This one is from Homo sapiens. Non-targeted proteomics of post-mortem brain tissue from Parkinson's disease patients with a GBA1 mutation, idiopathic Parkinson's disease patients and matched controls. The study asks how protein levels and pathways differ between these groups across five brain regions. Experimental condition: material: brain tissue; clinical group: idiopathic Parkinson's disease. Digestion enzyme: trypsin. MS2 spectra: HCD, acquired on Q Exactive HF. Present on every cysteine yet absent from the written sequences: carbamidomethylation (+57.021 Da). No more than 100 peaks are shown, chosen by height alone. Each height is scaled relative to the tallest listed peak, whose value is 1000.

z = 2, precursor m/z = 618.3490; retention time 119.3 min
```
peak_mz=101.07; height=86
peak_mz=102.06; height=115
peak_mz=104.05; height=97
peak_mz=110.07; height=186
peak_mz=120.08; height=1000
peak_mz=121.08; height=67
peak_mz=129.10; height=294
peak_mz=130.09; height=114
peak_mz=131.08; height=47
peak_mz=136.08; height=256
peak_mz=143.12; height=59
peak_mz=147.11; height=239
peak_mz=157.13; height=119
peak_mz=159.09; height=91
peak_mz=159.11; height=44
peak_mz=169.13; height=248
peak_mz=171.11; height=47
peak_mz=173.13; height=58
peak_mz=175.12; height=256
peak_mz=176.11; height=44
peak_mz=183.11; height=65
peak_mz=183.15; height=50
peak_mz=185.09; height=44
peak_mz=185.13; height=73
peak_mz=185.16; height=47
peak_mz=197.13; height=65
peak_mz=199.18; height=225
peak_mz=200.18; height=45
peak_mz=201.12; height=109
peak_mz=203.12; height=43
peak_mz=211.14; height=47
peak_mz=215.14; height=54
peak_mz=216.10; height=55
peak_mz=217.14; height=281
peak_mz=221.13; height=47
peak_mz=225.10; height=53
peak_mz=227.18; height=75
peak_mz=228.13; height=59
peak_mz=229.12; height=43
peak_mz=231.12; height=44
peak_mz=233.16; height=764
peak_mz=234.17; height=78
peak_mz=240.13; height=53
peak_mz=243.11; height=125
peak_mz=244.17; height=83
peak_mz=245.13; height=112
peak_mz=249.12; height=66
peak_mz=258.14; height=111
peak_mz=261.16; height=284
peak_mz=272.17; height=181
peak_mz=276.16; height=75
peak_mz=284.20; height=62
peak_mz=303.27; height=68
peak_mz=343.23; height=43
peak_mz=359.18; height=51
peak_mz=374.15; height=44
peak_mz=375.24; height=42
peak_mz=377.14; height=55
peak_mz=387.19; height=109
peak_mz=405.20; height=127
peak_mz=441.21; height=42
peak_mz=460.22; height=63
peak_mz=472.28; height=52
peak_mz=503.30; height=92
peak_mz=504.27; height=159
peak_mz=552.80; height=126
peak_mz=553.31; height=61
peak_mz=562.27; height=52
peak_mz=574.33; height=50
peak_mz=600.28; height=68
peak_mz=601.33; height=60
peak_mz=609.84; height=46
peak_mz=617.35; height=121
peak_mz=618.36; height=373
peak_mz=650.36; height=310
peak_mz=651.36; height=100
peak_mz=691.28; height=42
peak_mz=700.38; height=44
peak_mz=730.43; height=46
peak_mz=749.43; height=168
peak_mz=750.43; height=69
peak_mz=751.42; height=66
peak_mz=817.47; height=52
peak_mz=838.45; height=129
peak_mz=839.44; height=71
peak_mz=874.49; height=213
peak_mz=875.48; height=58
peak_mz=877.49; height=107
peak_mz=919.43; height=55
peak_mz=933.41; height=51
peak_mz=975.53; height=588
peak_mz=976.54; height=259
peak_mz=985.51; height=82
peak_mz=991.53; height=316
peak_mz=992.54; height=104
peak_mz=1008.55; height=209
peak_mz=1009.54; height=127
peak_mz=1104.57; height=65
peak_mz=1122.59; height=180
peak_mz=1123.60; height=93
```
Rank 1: IFTGSLLVEEK (confident, 99%)
Modified residues: none | Chemical formula: C57H94N12O18 | Calculated mass: 1234.6809 Da | Intensity explained: 43% | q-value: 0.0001 | Protein match: MAP kinase-activating death domain protein (MADD, Q8WXG6) | Organism: Homo sapiens | Residues the ladder does not order: none
Assigned peaks: 120.08 immonium F, 233.16 a2, 975.53 y9, 129.10 y1-18, 261.16 b2, 976.54 y9 iso1, 147.11 y1, 874.49 y8, 1122.59 y10, 504.27 y4, 405.20 y3, 552.80 y10-18^2+, 102.06 immonium E, 130.09 y1-17, 258.14 y2-18, 387.19 y3-18, 1123.60 y10 iso1, 234.17 a2 iso1, 276.16 y2, 121.08 immonium F iso1, 553.31 y10-18^2+ iso1, 601.33 b6-18, 875.48 y8 iso1, 817.47 y7, 609.84 p-17^2+, 730.43 y6